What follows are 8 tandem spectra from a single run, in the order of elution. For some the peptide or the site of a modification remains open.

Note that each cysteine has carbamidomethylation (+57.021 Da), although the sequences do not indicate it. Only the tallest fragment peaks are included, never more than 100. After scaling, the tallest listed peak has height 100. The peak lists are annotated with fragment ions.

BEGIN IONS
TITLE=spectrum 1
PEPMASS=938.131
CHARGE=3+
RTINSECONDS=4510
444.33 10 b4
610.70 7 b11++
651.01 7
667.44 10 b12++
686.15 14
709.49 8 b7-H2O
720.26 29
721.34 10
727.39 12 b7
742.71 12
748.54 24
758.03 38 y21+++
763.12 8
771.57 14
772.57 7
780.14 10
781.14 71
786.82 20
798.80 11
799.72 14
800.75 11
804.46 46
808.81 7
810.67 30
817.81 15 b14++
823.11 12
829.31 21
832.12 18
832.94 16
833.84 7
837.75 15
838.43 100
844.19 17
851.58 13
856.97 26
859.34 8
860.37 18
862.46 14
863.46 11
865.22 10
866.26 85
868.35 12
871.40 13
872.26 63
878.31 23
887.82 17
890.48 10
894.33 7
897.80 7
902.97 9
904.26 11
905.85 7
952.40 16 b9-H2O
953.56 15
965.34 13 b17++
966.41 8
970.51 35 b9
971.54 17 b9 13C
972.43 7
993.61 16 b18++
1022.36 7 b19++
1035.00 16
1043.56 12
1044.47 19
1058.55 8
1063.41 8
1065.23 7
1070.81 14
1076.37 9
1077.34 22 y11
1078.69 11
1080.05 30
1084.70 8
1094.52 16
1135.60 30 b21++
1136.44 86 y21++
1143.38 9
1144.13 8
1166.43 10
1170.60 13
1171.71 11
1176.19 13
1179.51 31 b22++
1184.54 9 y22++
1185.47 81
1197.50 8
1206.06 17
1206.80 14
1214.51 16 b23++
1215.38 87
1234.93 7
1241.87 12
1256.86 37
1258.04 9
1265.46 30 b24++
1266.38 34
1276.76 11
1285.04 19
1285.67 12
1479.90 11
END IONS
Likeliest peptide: DKSLPADKDIHINWTGHGGNISATTY selected as M+1 [0.60]; else DKSLPADKDIHIN[Deamidated]WTGHGGNISATTY [0.30]
Species: Schizosaccharomyces pombe; Precursor neutral mass: 2811.371 Da (M+1 peak)

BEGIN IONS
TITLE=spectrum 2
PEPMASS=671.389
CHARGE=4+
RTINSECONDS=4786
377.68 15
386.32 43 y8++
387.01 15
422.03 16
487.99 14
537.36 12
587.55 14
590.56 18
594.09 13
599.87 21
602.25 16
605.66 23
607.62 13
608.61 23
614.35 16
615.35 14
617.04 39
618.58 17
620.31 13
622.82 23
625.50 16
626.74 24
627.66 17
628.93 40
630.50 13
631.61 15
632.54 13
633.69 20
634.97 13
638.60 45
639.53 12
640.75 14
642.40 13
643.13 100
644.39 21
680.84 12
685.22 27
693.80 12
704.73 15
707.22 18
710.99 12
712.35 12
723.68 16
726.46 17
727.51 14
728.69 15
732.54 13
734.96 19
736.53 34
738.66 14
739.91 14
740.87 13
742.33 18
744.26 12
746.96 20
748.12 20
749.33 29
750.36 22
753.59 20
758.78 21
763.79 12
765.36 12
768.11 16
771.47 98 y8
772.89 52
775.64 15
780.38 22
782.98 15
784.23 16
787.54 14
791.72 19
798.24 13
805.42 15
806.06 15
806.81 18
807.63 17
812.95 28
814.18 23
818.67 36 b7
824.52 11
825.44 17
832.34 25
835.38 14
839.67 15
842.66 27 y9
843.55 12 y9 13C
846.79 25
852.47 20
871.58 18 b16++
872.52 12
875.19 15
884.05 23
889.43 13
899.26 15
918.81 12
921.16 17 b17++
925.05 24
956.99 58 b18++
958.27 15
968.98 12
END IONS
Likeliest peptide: DM[Oxidation]RQTVAVGVIKAVEKVAPGAAKVTK [0.99]
Elemental formula: C117H208N34O35S; Theoretical neutral mass: 2681.5262 Da; Bonds covered: 4 of 25; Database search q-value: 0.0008; Precursor neutral mass: 2681.527 Da; Residues the ladder does not order: D1-A7, V8-K16, P19-K26

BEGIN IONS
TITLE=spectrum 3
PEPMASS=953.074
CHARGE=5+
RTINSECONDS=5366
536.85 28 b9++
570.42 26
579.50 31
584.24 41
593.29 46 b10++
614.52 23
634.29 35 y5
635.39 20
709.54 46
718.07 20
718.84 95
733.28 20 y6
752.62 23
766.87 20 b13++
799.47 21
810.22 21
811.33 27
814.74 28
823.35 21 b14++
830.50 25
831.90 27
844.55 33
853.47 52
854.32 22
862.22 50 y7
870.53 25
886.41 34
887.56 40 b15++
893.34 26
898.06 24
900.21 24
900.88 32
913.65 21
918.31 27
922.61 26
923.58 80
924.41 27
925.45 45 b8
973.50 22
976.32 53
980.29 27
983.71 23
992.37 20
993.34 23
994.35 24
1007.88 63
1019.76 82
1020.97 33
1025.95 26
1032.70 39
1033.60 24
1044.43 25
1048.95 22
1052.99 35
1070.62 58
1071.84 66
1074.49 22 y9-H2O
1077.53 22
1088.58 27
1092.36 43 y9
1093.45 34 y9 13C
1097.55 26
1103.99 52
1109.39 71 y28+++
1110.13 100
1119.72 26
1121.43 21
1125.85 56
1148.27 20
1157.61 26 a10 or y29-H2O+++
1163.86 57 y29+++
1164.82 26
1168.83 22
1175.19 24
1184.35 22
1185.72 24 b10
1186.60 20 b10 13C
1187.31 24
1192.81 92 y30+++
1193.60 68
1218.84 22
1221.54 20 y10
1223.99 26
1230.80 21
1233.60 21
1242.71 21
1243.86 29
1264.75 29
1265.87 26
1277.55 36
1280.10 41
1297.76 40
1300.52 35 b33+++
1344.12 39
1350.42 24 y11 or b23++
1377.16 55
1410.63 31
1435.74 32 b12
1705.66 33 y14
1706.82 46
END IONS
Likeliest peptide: DTVKKHSEFISYPIQLVVTREVEKEVPEEEETEEVKNEED selected as M+1 [0.90]
Elemental formula: C207H327N51O77; Theoretical neutral mass: 4759.3240 Da; Bonds covered: 14 of 39; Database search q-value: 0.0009; Species: Schizosaccharomyces pombe; Precursor neutral mass: 4760.334 Da (M+1 peak); Residues the ladder does not order: D1-E8, L16-V26, P27-E30, T32-E33, K36-D40

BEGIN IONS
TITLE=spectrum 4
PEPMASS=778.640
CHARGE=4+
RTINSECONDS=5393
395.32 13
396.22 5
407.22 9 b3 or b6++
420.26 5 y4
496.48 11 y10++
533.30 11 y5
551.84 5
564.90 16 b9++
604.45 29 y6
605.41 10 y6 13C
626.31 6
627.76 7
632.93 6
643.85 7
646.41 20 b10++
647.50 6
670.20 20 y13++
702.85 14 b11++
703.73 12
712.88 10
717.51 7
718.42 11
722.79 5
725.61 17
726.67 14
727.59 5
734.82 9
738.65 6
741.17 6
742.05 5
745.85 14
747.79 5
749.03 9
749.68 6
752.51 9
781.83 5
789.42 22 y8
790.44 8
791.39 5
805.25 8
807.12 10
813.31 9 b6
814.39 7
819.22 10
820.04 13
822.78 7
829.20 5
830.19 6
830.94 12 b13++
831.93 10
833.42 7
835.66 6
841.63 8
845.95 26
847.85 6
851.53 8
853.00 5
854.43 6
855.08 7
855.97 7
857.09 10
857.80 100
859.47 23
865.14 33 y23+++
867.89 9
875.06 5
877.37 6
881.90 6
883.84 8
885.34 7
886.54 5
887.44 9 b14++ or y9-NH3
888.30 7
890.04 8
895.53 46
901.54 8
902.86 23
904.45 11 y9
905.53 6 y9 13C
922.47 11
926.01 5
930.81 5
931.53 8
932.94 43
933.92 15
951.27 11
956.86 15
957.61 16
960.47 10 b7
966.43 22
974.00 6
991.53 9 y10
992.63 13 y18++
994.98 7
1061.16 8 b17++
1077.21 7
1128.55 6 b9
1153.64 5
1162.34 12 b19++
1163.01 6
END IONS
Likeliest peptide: DQYLHRFPAYLQQLSMESN[Deamidated]GKAITRSG [0.98]
Elemental formula: C136H211N39O43S; Theoretical neutral mass: 3110.5244 Da; Bonds covered: 14 of 26; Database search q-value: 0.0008; Species: Schizosaccharomyces pombe; Precursor neutral mass: 3110.531 Da; Residues the ladder does not order: D1-L4, H5-R6, P8-A9, S15-E17, G20-K21, T24-G27

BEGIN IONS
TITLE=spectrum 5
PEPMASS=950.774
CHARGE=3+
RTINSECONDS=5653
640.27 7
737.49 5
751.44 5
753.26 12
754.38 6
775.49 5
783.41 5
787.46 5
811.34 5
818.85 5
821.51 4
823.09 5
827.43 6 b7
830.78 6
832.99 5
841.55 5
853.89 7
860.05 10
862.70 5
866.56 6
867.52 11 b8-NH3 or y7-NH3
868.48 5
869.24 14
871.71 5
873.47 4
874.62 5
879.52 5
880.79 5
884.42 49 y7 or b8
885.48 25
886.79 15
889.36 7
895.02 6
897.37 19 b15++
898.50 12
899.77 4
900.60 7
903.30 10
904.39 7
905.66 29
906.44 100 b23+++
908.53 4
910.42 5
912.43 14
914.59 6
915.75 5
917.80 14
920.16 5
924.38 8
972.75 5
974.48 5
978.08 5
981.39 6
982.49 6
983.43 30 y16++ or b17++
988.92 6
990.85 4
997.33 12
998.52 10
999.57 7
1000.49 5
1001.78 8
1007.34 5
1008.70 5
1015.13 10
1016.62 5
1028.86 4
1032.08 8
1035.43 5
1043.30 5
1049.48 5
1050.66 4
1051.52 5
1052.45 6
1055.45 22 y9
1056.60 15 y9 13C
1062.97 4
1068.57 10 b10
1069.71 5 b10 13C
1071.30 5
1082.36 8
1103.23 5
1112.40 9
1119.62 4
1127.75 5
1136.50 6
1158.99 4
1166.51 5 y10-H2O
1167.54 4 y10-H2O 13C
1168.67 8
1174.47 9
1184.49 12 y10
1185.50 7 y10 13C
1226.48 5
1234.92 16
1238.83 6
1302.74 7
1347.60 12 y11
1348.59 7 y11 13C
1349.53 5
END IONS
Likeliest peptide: DMKKPQVGIASCWYEGNPCNMHLL selected as M+2 [0.98]
Elemental formula: C123H190N34O36S4; Theoretical neutral mass: 2847.2965 Da; Bonds covered: 6 of 23; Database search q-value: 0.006; Species: Schizosaccharomyces pombe; Precursor neutral mass: 2849.300 Da (M+2 peak); Residues the ladder does not order: D1-V7, G8-A10, S11-W13, G16-L23

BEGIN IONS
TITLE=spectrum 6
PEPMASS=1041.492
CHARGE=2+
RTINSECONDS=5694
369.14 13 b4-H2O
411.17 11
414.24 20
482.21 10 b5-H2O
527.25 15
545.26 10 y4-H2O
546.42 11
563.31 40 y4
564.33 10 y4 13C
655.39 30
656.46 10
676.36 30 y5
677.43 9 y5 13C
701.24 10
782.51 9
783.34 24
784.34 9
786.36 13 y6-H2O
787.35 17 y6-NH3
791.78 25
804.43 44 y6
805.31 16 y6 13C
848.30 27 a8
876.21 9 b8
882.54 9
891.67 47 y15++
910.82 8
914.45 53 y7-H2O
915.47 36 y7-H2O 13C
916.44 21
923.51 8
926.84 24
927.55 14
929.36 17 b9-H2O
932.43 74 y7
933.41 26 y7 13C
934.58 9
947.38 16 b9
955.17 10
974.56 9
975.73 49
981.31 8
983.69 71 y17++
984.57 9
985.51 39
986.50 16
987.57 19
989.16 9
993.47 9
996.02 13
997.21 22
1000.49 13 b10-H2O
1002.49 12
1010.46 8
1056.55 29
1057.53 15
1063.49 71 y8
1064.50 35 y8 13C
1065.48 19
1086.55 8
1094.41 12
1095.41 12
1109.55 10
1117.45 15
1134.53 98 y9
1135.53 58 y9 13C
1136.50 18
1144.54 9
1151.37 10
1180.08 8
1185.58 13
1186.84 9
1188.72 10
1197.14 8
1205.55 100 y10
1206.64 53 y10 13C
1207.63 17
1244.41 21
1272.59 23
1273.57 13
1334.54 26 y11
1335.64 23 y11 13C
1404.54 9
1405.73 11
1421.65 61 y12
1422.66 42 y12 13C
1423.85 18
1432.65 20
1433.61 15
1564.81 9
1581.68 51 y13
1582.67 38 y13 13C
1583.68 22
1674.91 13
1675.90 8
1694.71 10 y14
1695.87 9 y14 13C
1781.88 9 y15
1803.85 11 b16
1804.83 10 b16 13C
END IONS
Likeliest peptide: DLASLCSEAAMQQIREKM selected as M+1 [0.95]
Elemental formula: C84H145N25O30S3; Theoretical neutral mass: 2079.9751 Da; Bonds covered: 14 of 17; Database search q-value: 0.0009; Species: Schizosaccharomyces pombe; Precursor neutral mass: 2080.969 Da (M+1 peak); Residues the ladder does not order: L2-A3, R15-E16, K17-M18

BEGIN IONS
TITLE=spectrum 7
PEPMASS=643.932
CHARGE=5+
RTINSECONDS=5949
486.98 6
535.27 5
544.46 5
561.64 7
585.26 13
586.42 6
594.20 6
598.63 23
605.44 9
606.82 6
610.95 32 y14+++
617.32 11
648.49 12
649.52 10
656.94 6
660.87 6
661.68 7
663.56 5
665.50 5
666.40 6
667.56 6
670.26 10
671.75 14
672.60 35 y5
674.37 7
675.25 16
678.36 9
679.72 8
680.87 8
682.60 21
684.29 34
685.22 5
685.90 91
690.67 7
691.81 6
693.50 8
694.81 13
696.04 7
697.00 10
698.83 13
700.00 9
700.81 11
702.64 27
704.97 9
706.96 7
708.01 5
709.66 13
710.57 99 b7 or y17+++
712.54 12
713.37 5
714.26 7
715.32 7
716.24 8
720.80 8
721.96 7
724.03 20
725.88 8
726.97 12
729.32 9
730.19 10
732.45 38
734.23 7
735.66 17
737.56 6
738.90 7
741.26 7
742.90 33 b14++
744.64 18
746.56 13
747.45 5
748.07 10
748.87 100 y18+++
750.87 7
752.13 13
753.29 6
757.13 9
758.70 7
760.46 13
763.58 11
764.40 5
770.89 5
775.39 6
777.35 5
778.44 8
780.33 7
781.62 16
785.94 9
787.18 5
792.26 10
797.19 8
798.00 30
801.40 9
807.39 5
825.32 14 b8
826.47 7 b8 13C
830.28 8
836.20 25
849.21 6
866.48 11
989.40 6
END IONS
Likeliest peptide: DTHLGGEDFDNALVEHFIQEFKRKQKI selected as M+1 [0.98]
Elemental formula: C144H220N40O44; Theoretical neutral mass: 3213.6207 Da; Bonds covered: 5 of 26; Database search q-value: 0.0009; Species: Schizosaccharomyces pombe; Precursor neutral mass: 3214.624 Da (M+1 peak); Residues the ladder does not order: D1-D8, D10-L13, E15-K22, R23-I27

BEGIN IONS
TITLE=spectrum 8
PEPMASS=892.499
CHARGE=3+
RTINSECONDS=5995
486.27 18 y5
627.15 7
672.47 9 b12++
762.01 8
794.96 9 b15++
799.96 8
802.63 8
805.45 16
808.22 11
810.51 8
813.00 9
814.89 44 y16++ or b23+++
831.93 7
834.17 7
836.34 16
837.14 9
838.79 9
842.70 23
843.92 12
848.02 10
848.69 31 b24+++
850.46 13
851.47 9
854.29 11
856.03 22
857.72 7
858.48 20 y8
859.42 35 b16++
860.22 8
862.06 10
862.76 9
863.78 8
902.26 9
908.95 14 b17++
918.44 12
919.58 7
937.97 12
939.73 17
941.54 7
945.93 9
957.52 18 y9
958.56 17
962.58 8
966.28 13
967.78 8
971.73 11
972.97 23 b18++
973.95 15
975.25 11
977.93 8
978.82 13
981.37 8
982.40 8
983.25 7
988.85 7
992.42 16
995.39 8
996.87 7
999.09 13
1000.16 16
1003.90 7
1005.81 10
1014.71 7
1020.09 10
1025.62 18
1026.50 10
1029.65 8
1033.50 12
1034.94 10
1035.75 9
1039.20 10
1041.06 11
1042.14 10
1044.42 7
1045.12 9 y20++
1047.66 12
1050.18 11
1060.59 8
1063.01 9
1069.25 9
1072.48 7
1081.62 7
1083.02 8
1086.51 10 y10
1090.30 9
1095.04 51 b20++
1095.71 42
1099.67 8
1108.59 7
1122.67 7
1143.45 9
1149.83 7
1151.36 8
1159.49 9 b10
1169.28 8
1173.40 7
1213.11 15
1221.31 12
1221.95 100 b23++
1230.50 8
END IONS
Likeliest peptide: DQTIKAKNFIIATGSEVKPFPGVTI selected as M+1 [0.99]
Elemental formula: C123H200N30O36; Theoretical neutral mass: 2673.4742 Da; Bonds covered: 10 of 24; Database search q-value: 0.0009; Species: Schizosaccharomyces pombe; Precursor neutral mass: 2674.475 Da (M+1 peak); Residues the ladder does not order: D1-K5, A6-I10, I11-A12, T13-S15, P19-F20, P21-V23

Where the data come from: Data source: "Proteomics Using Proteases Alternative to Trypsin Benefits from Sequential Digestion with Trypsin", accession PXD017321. The origin of the sample is Schizosaccharomyces pombe OY26. MS instrument: LTQ Orbitrap Elite | fragmentation: CID. Low-resolution MS/MS; allow 0.5 m/z on fragment masses.